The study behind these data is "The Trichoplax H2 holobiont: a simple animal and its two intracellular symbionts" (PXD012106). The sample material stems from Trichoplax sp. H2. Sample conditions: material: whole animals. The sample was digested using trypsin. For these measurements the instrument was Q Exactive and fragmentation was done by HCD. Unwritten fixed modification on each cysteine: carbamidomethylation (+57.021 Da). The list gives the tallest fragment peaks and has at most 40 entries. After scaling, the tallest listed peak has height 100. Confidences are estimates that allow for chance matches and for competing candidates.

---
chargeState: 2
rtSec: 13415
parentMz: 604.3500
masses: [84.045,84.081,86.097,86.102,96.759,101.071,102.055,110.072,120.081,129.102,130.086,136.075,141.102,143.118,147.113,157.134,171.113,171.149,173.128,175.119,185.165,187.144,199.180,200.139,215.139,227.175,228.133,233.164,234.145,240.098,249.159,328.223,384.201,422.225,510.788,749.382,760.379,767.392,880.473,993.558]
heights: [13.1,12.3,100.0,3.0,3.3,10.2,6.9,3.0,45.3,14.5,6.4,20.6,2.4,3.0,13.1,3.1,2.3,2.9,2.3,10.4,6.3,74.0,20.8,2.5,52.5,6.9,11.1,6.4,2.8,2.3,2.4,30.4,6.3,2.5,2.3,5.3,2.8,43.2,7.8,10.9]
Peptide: TILIPTFSTSK
Certainty: 0.99
Chemical formula: C56H94N12O17; Calculated mass: 1206.6860 Da; Error: -0.4 ppm; Bond coverage: 6 of 10; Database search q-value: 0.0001; Neutral mass: 1206.685 Da
Matched peaks: 84.081: immonium K-NH3; 86.097: immonium L/I; 120.081: immonium F; 129.102: y1-H2O; 130.086: y1-NH3; 147.113: y1; 187.144: a2; 199.180: internal IL-CO; 215.139: b2; 227.175: internal IL; 234.145: y2; 328.223: b3; 384.201: y7^2+; 422.225: y4; 749.382: y7-H2O; 767.392: y7; 880.473: y8; 993.558: y9